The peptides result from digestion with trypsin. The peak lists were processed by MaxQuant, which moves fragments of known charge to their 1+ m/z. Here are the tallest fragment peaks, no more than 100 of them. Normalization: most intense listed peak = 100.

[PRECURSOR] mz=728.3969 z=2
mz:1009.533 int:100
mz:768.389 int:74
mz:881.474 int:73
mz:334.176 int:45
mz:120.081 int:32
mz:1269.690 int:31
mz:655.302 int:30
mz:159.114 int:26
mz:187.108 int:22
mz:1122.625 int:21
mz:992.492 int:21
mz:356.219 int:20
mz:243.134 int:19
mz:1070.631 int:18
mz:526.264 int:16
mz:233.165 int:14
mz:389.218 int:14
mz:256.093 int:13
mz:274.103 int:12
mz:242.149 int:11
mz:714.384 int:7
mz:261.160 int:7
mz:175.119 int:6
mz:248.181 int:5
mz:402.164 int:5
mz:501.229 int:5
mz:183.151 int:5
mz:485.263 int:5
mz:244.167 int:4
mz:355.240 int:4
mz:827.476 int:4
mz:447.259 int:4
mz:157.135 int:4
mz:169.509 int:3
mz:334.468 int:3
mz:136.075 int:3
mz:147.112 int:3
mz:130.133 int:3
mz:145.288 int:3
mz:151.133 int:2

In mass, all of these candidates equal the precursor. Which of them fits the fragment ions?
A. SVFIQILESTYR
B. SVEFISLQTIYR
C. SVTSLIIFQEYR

Select A (SVFIQILESTYR). Compare the matched b and y ions: 11 for A, 3 for B and 3 for C.

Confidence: secure
Fragment matches: 120.081: imm. F, 136.075: imm. Y, 159.114: a2, 175.119: y1, 187.108: b2, 233.165: internal-FI-CO, 242.149: internal-IQ, 243.134: internal-LE, 261.160: internal-FI, 334.176: b3, 356.219: internal-ILE, 389.218: internal-FIQ, 447.259: b4, 526.264: y4, 655.302: y5, 768.389: y6, 881.474: y7, 992.492: y8-NH3, 1009.533: y8, 1122.625: y9, 1269.690: y10